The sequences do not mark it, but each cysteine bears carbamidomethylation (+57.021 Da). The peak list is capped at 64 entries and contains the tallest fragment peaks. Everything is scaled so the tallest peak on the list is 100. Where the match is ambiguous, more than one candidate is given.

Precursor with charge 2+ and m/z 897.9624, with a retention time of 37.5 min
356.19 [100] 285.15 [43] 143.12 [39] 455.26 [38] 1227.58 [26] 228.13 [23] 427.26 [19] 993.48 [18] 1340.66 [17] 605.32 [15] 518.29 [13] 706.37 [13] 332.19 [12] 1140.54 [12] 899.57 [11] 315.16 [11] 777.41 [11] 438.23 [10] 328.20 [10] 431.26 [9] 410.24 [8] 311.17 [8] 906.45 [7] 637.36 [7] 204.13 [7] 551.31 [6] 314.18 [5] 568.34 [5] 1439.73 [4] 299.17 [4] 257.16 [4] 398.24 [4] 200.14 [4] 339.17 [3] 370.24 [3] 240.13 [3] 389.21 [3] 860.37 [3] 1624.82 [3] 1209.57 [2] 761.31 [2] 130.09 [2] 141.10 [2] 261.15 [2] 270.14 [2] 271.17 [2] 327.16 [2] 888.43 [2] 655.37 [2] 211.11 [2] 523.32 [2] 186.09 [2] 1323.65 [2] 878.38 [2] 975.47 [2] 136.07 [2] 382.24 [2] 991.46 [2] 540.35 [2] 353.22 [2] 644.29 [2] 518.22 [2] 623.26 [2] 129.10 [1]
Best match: no reliable match
Neutral mass: 1793.910 Da

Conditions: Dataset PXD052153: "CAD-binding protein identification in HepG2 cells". Organism: Homo sapiens. Conditions of this sample: strain: HepG2; material: cell lysate; genotype: stable expression of FLAG-tagged CAD; treatment: pull-down with bait FLAG-CAD; extract: anti-FLAG M2 affinity purification, on-bead tryptic digest. The protease here was trypsin. Instrument: Q Exactive, HCD.